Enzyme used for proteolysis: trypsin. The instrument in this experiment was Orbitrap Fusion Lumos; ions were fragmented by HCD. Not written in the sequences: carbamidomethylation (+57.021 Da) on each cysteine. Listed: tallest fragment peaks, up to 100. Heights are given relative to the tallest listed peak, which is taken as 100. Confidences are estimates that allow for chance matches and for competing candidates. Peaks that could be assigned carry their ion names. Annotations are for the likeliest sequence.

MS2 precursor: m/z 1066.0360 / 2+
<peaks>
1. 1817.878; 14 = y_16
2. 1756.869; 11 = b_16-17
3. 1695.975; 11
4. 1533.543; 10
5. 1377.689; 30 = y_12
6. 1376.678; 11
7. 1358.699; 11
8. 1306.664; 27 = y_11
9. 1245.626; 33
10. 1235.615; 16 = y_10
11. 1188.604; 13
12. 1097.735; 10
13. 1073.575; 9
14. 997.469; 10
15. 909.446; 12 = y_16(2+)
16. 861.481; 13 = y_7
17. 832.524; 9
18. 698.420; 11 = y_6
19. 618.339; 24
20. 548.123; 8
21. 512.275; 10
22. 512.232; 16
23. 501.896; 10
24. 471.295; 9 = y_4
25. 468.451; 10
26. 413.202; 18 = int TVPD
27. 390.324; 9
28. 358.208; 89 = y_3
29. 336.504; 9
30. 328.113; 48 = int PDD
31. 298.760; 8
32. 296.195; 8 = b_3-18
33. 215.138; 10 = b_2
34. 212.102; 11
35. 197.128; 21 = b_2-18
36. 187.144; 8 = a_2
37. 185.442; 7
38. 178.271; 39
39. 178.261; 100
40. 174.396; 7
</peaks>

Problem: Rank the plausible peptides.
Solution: LTVPDDIAAN(+0.98)CVYLNIPNK 0.95

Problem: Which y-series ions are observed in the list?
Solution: y3, y4, y6, y7, y10, y11, y12 and y16.

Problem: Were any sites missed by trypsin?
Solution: No, none.

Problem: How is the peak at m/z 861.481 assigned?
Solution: The ion observed at m/z 861.481 is y_7. It represents the last 7 residues (YLNIPNK), charge 1+.